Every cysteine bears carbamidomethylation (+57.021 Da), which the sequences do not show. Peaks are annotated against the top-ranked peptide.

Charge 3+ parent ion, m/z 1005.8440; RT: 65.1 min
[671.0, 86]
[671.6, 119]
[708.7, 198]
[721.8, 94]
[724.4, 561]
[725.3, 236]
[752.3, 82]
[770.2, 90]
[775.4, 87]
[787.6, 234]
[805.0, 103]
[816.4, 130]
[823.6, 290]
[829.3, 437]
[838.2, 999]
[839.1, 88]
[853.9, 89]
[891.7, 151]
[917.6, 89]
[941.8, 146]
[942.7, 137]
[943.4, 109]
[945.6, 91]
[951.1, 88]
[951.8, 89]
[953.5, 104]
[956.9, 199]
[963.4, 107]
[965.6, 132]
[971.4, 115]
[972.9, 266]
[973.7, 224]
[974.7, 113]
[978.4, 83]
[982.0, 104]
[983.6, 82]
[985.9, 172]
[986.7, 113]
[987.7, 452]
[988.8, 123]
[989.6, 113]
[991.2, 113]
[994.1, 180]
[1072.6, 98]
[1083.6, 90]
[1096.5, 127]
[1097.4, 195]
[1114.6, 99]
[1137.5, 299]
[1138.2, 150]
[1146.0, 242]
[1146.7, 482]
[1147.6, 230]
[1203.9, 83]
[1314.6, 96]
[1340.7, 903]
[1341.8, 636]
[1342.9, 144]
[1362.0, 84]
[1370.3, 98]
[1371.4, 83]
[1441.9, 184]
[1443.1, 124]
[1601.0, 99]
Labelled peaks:
b14^2: 838.2
y11: 1340.7
y11+i: 1341.8
y6: 724.4
b14-H2O^2: 829.3
y7: 823.6
y6+i: 725.3
b13^2: 787.6
b11^2: 708.7
y12: 1441.9
y12+i: 1443.1
y9: 1114.6
y23^2 or b23^2: 1370.3
y12^2: 721.8
b16^2: 951.1
b12^2: 752.3
Likeliest peptide: KFIWTNHKFNVSATPEQYVPYSTTR at M+1 [0.75] / KFIWTN[Deamidated]HKFNVSATPEQYVPYSTTR [0.05] / KFIWTNHKFN[Deamidated]VSATPEQYVPYSTTR [0.05]
Protein match: NADH dehydrogenase [ubiquinone] 1 alpha subcomplex subunit 12 (Ndufa12, Q7TMF3); Protein's organism: Mus musculus

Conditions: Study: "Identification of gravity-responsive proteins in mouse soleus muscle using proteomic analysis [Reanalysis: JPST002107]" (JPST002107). The analysed material came from Mus musculus. The peptides come from proteins digested with trypsin. The instrument in this experiment was LTQ Orbitrap Elite; ions were fragmented by CID. Expect fragment mass errors of up to 0.5 m/z.